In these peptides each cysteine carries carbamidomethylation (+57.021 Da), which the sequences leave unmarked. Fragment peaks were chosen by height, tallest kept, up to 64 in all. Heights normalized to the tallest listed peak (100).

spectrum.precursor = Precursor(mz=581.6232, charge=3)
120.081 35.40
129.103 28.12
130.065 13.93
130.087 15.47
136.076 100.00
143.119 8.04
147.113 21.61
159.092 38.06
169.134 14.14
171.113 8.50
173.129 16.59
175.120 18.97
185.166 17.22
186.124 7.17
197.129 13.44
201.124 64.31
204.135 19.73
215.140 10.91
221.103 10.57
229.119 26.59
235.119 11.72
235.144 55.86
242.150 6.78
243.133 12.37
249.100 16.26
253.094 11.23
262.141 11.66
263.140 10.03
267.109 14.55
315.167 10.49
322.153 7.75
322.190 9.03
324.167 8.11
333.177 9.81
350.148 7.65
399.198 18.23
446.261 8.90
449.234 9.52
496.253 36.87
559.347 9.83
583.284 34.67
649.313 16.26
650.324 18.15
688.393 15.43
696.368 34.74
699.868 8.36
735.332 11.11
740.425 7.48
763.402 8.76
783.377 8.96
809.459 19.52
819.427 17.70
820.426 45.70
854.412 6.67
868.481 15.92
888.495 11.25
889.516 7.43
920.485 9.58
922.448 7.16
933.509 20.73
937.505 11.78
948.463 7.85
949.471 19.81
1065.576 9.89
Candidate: VYWDNGAQIISPHDK (prob. 99%)
Modified residues: none
Calculated monoisotopic mass: 1741.8424 Da
Precursor mass error: +3.1 ppm
Matched intensity: 41%
Backbone bonds with an ion: 10 of 14
From protein: Phosphopentomutase (PGM2, Q96G03)
Precursor neutral mass: 1741.848 Da
Order not fixed by the main ion series: V1-Y2, W3-N5, G6-A7
Peaks accounted for: 136.076 imm(Y) | 235.144 a2 | 159.092 imm(W) | 496.253 y4 | 696.368 y6 | 583.284 y5 | 129.103 y1-H2O | 147.113 y1 | 809.459 y7 | 399.198 y3 | 130.087 y1-NH3 | 937.505 y8 | 262.141 y2 | 263.140 b2 | 1065.576 y10 | 920.485 y8-NH3 | 322.153 internal SPH | 350.148 internal PHD

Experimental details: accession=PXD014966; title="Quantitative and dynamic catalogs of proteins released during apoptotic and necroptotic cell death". Species: Homo sapiens. Sample details: time: 3 h; method: label-free. Proteins were cut into peptides with trypsin. Ion dissociation was performed by HCD.